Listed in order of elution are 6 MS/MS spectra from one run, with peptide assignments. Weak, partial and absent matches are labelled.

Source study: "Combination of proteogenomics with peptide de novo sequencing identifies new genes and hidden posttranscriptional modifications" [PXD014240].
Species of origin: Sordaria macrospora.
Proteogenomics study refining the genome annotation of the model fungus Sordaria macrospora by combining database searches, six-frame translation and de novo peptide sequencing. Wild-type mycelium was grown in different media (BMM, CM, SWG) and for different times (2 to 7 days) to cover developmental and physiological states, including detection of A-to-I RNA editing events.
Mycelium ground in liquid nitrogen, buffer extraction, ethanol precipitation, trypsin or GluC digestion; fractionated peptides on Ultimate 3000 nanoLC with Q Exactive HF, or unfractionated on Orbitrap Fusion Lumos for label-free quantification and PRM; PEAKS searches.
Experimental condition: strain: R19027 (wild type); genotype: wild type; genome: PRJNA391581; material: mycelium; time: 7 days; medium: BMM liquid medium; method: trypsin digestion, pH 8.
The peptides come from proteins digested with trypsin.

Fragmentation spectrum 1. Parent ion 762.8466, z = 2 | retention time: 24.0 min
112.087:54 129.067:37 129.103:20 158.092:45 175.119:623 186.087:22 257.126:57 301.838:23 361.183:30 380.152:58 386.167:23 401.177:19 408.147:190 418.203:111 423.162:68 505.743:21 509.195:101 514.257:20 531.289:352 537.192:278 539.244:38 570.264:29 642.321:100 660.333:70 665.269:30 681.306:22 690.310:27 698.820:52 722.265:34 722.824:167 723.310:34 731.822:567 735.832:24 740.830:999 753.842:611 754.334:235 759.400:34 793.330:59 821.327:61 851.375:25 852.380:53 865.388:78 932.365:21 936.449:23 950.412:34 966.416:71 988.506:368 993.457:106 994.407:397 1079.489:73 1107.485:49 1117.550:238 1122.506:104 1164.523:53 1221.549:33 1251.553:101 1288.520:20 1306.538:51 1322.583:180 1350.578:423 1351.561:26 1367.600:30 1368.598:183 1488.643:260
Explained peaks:
- 112.087: immonium R-NH3
- 129.067: b2
- 158.092: y1-NH3
- 175.119: y1
- 186.087: int(GQ)
- 257.126: b3
- 361.183: y3
- 380.152: a4
- 401.177: y4-NH3
- 408.147: b4
- 418.203: y4
- 509.195: a5
- 514.257: y5-NH3
- 531.289: y5
- 537.192: b5
- 642.321: y6-H2O
- 660.333: y6
- 690.310: y13-NH3++
- 698.820: y13++
- 753.842: parent-H2O++
- 754.334: parent-NH3++
- 759.400: y7
- 966.416: a10
- 988.506: y10
- 994.407: b10
- 1107.485: b11
- 1117.550: y11
- 1164.523: b12
- 1221.549: b13
- 1251.553: y12-NH3
- 1322.583: a14
- 1350.578: b14
Possible peptides:
1) AGQEEGATVEIGGER, carrying a sodium ion in place of a proton (+21.982 Da) at an undetermined site [0.90]

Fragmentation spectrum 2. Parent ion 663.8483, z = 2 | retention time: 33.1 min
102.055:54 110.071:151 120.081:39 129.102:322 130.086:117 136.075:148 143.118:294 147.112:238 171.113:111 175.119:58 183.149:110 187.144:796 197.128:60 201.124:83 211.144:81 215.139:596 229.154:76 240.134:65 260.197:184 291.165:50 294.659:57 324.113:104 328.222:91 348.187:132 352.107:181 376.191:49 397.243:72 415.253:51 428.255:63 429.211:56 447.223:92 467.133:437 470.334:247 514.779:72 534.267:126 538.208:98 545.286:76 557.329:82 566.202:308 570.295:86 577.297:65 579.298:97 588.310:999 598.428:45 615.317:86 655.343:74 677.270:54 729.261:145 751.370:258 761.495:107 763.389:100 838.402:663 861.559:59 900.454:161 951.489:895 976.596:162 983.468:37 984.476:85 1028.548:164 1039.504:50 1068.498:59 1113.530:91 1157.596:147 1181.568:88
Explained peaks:
- 110.071: immonium H
- 129.102: y1-H2O
- 130.086: y1-NH3
- 136.075: immonium Y
- 147.112: y1
- 260.197: y2
- 324.113: a3
- 352.107: b3
- 467.133: b4
- 470.334: y4
- 538.208: a5
- 566.202: b5
- 598.428: y5
- 729.261: b6
- 761.495: y6
Possible peptides:
1) C(pyrocam)AHDVYKPILK [0.70]
2) something else [0.30]

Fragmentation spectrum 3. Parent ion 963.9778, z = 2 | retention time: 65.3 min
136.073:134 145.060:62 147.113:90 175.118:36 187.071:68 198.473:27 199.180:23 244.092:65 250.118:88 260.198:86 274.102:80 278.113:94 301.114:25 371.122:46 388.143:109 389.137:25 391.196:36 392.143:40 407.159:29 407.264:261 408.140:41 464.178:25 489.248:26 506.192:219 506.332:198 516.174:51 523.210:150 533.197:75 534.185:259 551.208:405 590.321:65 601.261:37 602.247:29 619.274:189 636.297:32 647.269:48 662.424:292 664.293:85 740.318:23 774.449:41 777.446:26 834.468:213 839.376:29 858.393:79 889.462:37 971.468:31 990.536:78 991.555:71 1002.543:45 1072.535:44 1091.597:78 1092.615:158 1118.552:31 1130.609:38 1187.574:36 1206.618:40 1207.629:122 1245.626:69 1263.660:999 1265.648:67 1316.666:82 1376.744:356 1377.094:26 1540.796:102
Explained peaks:
- 136.073: immonium Y
- 145.060: b2
- 147.113: y1
- 187.071: int(GE)
- 244.092: int(EN)
- 250.118: int(NY-CO)
- 260.198: y2
- 274.102: b3
- 278.113: int(NY)
- 301.114: int(GEN)
- 371.122: b4-NH3
- 388.143: b4
- 391.196: int(NYI)
- 407.159: int(ENY)
- 407.264: y3
- 464.178: int(GENY)
- 506.332: y4
- 523.210: a5
- 533.197: b5-H2O
- 534.185: b5-NH3
- 551.208: b5
- 636.297: a6
- 647.269: b6-NH3
- 662.424: y6
- 664.293: b6
- 777.446: y7
- 834.468: y8
- 1091.597: y10
- 1206.618: y11
- 1245.626: y12-H2O
- 1263.660: y12
- 1376.744: y13
Possible peptides:
1) SGENYIGDTK(fo)GDGVVFLK [0.90]
Monoisotopic mass: 1925.9371 Da
Cleavages seen: 14 of 17
Order not fixed by the main ion series: S1-G2, T9-K10, G13-V14

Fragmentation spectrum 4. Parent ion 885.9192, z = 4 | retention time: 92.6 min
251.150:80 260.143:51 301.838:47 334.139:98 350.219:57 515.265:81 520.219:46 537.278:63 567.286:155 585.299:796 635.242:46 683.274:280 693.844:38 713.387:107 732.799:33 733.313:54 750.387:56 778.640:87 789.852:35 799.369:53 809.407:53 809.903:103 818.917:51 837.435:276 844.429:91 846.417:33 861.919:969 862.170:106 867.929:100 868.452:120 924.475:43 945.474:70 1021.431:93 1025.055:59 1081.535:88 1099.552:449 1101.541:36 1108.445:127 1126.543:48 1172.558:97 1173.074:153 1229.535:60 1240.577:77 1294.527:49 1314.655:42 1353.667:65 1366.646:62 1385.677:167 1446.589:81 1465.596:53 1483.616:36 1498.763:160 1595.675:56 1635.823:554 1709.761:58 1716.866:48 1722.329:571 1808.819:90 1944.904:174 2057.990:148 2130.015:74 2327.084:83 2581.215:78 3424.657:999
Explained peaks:
- 251.150: int(HL)
- 260.143: int(MK)
- 334.139: b3
- 350.219: int(IVH)
- 515.265: int(PGTMK)
- 520.219: b4
- 585.299: y7-H3PO4
- 635.242: b5
- 683.274: y7
- 713.387: y8-H3PO4
- 732.799: b12-H2O++
- 844.429: y9-H3PO4
- 945.474: y10-H3PO4
- 1021.431: b8
- 1099.552: y12-H3PO4
- 1108.445: b9
- 1172.558: b20++
- 1240.577: b22-H2O++
- 1294.527: b10
- 1314.655: y14-H3PO4
- 1385.677: y15-H3PO4
- 1465.596: b12-NH3
- 1498.763: y16-H3PO4
- 1595.675: b13
- 1635.823: y17-H3PO4
- 1944.904: b16
- 2057.990: b17
- 2327.084: b20-NH3
- 2581.215: b23-H2O
Possible peptides:
1) GFEWDKEESWTSLIVHLATNPGTMKPAGGSS(ph)K [0.45]
2) GFEWDKEESWTSLIVHLATNPGTMKPAGGS(ph)SK [0.45]
The peaks do not settle the modification site.

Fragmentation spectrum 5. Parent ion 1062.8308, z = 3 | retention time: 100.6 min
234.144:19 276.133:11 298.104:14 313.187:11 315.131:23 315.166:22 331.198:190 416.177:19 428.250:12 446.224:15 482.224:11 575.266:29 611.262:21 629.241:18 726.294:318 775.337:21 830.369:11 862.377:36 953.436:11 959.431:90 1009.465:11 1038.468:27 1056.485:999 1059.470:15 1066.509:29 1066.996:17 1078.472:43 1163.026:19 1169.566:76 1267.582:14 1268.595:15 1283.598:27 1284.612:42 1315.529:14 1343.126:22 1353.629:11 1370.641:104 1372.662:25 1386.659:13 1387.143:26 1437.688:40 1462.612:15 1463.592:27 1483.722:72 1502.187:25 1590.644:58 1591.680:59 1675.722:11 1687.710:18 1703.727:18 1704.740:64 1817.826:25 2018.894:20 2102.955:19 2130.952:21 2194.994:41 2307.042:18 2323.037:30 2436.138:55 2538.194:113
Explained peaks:
- 234.144: y2
- 276.133: int(FQ)
- 298.104: b3-NH3
- 313.187: y3-H2O
- 315.131: b3
- 315.166: int(LSN)
- 331.198: y3
- 416.177: b4
- 428.250: int(ILSN)
- 446.224: y4
- 482.224: int(PPSAE)
- 575.266: y5
- 611.262: int(PPSAEE)
- 629.241: int(PSAEED)
- 775.337: y7
- 862.377: y8
- 959.431: y9
- 1038.468: y10-H2O
- 1056.485: y10
- 1169.566: y11
- 1283.598: y12
- 1315.529: b12
- 1353.629: y13-NH3
- 1370.641: y13
- 1462.612: b13
- 1483.722: y14
- 1590.644: b14
- 1703.727: b15
- 2323.037: y21
- 2436.138: y22
Possible peptides:
1) GQETSFTLENDAFQILSNLPPSAEEDPSK, carrying a sodium ion in place of a proton (+21.982 Da) at an undetermined site [0.90]

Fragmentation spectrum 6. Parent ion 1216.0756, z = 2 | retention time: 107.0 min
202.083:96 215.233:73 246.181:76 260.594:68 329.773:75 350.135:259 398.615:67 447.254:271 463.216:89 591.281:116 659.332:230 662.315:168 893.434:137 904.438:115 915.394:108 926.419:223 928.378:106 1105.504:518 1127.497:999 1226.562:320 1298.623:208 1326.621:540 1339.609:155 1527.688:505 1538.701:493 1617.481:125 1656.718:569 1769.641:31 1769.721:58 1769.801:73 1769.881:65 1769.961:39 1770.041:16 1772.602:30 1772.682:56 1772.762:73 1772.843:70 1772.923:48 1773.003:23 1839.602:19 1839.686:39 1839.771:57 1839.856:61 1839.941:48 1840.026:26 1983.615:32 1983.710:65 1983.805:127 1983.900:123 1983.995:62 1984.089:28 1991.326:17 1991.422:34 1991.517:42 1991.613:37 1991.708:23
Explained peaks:
- 202.083: int(SN)
- 246.181: y2
- 350.135: b3
- 447.254: y4
- 463.216: b4
- 591.281: b5
- 659.332: y6
- 662.315: b6
- 893.434: y8
- 904.438: b8
- 1127.497: y10
- 1226.562: y11
- 1527.688: y14
- 1538.701: b14
Possible peptides:
1) ADYLQALEGMIVPDFSPDSNVK plus a sodium ion in place of a proton (+21.982 Da), site not determined [0.90]